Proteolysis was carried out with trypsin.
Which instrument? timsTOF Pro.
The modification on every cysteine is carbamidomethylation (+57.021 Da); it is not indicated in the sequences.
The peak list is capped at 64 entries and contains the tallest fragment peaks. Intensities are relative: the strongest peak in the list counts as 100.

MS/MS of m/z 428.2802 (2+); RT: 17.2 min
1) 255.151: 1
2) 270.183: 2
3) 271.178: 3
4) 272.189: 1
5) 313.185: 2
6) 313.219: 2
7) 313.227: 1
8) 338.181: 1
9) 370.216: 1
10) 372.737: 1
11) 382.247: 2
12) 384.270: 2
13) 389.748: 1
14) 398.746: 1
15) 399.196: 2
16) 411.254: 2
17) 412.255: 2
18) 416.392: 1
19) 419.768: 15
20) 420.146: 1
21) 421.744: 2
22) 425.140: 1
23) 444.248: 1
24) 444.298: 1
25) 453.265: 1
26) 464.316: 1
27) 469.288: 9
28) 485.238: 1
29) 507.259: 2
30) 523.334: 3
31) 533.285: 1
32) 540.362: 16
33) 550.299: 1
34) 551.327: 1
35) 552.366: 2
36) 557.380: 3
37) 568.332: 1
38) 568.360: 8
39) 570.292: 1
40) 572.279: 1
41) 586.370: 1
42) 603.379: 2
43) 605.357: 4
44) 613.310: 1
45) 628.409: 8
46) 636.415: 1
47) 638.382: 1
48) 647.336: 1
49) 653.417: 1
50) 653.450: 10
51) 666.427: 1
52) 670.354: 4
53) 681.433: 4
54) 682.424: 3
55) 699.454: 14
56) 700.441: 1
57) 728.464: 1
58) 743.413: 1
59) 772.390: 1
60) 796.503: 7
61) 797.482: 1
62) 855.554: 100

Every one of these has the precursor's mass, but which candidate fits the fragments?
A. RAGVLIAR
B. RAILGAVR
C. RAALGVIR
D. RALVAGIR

C
The matched b and y ions number 3 for A, 3 for B, 7 for C and 4 for D.

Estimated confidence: confident
Explained peaks:
  855.554 p+
  540.362 a6+
  419.768 p-NH3++
  699.454 y7+
  653.450 a7+
  469.288 b5+
  568.360 b6+
  628.409 y6+
  681.433 b7+
  271.178 y2-NH3+
  557.380 y5+
  682.424 y7-NH3+
  270.183 internal-LGV
  551.327 b6-NH3+
  444.298 y4+